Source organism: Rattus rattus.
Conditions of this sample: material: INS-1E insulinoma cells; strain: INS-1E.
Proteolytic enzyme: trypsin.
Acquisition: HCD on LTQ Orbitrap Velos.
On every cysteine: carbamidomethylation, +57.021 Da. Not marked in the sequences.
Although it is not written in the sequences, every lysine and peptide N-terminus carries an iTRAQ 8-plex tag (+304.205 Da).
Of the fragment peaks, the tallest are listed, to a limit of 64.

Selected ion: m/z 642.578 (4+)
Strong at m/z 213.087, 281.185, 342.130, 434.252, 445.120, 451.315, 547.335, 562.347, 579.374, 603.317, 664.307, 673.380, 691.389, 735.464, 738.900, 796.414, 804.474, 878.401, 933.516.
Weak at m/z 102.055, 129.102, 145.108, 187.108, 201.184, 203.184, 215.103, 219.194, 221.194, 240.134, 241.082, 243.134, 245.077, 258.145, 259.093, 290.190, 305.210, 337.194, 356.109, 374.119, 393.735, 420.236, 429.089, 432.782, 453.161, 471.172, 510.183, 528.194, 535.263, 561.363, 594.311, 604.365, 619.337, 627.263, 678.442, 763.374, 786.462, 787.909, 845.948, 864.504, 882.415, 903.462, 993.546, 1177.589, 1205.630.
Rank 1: ELGSLEEDANPDEEGVQK (confident)
Modifications: only the fixed ones
Calculated mass: 2566.2860 Da
Share of listed intensity explained: 61%
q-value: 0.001
Order not shown by the fragments: E7-D8, A9-N10, P11-D12
Fragment annotation: 102.055 imm(E) | 213.087 internal PD | 240.134 internal LGS-H2O | 241.082 internal EE-H2O | 243.134 internal LE | 245.077 internal ED | 258.145 internal LGS | 259.093 internal EE | 290.190 y2^2 | 305.210 tag ion | 342.130 internal PDE | 356.109 internal EED-H2O | 374.119 internal EED | 434.252 b1 | 451.315 y1 | 471.172 internal PDEE | 528.194 internal PDEEG | 547.335 b2 | 561.363 y2-H2O | 562.347 y2-NH3 | 579.374 y2 | 594.311 y8-H2O^2 | 603.317 y8^2 | 604.365 b3 | 627.263 internal PDEEGV | 673.380 b4-H2O | 678.442 y3 | 691.389 b4 | 735.464 y4 | 786.462 b5-H2O | 804.474 b5 | 864.504 y5 | 882.415 y13^2 | 933.516 b6 | 993.546 y6 | 1177.589 b8 | 1205.630 y8